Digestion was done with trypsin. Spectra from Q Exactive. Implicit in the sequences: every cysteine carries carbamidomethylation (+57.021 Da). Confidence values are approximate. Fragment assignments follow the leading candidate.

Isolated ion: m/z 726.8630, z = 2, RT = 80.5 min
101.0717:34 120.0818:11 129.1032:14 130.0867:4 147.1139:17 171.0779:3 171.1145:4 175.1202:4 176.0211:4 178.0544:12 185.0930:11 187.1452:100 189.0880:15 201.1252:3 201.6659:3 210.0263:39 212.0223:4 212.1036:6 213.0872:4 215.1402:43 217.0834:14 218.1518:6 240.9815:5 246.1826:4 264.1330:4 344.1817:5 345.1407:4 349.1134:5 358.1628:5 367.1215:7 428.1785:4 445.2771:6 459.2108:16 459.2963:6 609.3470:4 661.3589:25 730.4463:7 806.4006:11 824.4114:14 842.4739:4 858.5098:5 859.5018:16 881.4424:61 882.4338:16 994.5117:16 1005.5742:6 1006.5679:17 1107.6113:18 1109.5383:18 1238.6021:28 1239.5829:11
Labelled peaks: 187.15 -> a2, 881.44 -> y8, 215.14 -> b2, 101.07 -> imm. Q, 1238.60 -> y11, 661.36 -> y6, 1109.54 -> y10, 147.11 -> y1, 994.51 -> y9, 459.21 -> b4, 824.41 -> y7, 129.10 -> y1-H2O, 806.40 -> y7-H2O, 445.28 -> y4, 344.18 -> b3, 358.16 -> LED internal, 130.09 -> y1-NH3, 171.11 -> LG internal, 246.18 -> y2
Potential peptides:
1. TLEDLGYSEAQVK	99%
Calculated monoisotopic mass: 1451.7144 Da
Bond coverage: 9 of 12
Probable second peptide in the scan: SEQTFQSAIQLAK, 2+, precursor 725.88. Ions: 217.08 -> b2, 218.15 -> y2, 345.14 -> b3, 459.30 -> y4, 730.45 -> y7, 858.51 -> y8, 1005.57 -> y9